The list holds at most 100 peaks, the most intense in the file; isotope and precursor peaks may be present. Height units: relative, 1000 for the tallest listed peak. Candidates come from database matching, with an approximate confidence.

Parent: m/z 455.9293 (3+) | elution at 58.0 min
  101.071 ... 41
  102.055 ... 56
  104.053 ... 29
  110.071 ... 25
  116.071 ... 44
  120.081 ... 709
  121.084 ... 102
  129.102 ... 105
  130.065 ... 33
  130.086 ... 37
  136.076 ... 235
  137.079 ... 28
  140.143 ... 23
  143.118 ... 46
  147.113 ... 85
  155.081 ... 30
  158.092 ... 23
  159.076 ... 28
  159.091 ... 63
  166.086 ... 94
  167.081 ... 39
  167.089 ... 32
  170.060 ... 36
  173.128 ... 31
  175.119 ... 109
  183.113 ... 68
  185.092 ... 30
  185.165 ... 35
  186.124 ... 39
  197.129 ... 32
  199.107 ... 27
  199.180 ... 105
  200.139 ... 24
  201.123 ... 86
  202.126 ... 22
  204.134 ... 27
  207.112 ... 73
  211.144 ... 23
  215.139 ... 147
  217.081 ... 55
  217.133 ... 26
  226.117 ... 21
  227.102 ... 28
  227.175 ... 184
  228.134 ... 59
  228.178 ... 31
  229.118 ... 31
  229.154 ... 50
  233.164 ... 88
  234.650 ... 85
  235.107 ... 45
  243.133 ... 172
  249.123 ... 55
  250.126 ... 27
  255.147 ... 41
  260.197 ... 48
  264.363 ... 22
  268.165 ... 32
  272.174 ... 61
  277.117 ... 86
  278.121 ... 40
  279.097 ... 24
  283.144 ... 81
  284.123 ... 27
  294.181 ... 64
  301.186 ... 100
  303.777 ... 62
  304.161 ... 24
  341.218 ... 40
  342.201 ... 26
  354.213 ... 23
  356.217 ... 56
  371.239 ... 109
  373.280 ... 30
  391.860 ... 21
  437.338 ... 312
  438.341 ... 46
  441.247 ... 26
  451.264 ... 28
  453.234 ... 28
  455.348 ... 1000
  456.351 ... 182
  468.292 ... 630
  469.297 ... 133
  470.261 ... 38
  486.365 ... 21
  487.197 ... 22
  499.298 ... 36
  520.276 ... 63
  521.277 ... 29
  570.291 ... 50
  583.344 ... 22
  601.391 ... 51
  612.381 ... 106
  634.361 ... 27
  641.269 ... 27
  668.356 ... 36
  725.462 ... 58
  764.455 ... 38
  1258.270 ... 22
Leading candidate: IEILNVTDPPVR - 98%
Elemental formula: C61H104N16O19
Theoretical neutral mass: 1364.7664 Da
Bonds covered: 6 of 11
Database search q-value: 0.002
Measured neutral mass: 1364.766 Da
Assigned peaks:
102.055  imm. E
158.092  y1-NH3+
175.119  y1+
186.124  y3++
215.139  a2+
234.650  y4++
243.133  b2+
294.181  int PPV
341.218  int ILN
354.213  y3-NH3+
356.217  b3+
371.239  y3+
451.264  y4-NH3+
468.292  y4+
469.297  y4+ isotope
470.261  int EILN
583.344  b5+

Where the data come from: This sample is of Actinia fragacea origin. Sample details: material: nematocysts; extract: SDT buffer protein extract, trypsin digest. The enzyme used for digestion was trypsin. These spectra were measured on Q Exactive HF.